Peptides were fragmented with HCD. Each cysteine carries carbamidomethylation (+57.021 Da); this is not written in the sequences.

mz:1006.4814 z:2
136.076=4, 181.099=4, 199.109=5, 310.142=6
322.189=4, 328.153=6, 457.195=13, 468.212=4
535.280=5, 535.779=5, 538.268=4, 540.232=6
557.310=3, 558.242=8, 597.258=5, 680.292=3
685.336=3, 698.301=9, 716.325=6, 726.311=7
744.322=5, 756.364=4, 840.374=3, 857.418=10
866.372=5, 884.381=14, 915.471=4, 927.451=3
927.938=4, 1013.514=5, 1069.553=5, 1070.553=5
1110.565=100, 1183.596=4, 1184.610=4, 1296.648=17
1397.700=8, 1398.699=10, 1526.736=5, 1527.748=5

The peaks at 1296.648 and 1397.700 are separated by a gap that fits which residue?
With a residue mass of 101.048, threonine (T) matches the gap of 101.052.

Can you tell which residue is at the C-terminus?
Residue: arginine (R).

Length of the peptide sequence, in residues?
Its length is 18 residues.

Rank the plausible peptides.
GTPTEETWPGVTAFSEFR
Est. probability: 99%

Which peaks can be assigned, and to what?
181.10 -> internal TP-H2O, 199.11 -> internal TP, 310.14 -> internal PTE-H2O, 322.19 -> y2, 328.15 -> internal PTE, 457.20 -> internal PTEE, 468.21 -> b5-H2O, 538.27 -> y4, 558.24 -> internal PTEET, 597.26 -> b6-H2O, 685.34 -> y5, 698.30 -> b7-H2O, 716.33 -> b7, 744.32 -> internal PTEETW, 756.36 -> y6, 857.42 -> y7, 884.38 -> b8-H2O, 927.45 -> y16++, 1013.51 -> y9, 1110.57 -> y10, 1296.65 -> y11, 1397.70 -> y12, 1398.70 -> y12 iso1, 1526.74 -> y13, 1527.75 -> y13 iso1

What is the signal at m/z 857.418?
Peak at m/z 857.418, assigned y7: the last 7 residues (TAFSEFR), charge 1+.

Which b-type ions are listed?
b7.

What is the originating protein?
Cyclin-dependent kinase 18 (CDK18, Q07002), residues 358 to 375.

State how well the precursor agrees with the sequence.
The calculated m/z comes out at 1006.4734, for an error of +7.9 ppm.